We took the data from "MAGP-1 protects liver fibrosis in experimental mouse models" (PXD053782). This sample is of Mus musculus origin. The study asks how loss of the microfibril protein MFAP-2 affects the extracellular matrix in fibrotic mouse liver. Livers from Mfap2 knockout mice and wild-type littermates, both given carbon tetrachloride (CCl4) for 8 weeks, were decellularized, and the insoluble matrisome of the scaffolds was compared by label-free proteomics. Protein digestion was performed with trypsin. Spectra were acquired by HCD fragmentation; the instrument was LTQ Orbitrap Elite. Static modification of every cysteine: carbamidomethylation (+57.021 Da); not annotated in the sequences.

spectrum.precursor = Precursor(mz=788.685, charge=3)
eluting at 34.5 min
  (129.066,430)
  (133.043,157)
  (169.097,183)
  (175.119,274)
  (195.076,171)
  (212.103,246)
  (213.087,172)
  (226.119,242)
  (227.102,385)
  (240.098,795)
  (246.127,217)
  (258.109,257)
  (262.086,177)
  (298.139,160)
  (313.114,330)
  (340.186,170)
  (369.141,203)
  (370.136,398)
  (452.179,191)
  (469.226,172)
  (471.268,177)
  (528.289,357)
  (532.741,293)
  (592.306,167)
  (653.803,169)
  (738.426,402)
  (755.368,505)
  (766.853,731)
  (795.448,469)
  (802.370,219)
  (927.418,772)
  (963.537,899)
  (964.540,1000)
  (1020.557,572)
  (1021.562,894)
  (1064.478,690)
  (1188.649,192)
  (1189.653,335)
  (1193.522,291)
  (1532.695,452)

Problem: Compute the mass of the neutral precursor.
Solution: The m/z less the proton mass (1.00728), all multiplied by 3, is 2363.033 Da.

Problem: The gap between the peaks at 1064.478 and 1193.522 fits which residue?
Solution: The residue mass of glutamate (E) is 129.043, which matches the gap of 129.044.

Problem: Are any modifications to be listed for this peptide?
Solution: Yes. Modification entry: deamidation on N14.

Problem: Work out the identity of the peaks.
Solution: {"y1 +R": 175.119, "y5": 592.306, "y6 +Y": 755.368, "y8 +GN[Deamidated]": 927.418, "y9 +H": 1064.478, "y9^2+": 532.741, "y10 +E": 1193.522, "y11^2+ +L": 653.803, "y13 +PE": 1532.695, "y13^2+": 766.853, "y14^2+ +A": 802.370, "b2 +EQ": 258.109, "b2-H2O": 240.098, "b3-H2O": 369.141, "internal-APE": 298.139, "internal-PEL": 340.186, "internal-PELE": 469.226, "C(cam) immonium": 133.043}

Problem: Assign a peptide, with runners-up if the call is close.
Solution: EQETCLAPELEHGN[Deamidated]YSTTQR (98%)

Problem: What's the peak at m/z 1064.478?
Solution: At m/z 1064.478 the ion is y9, which denotes the last 9 residues (HGNYSTTQR), charge 1+.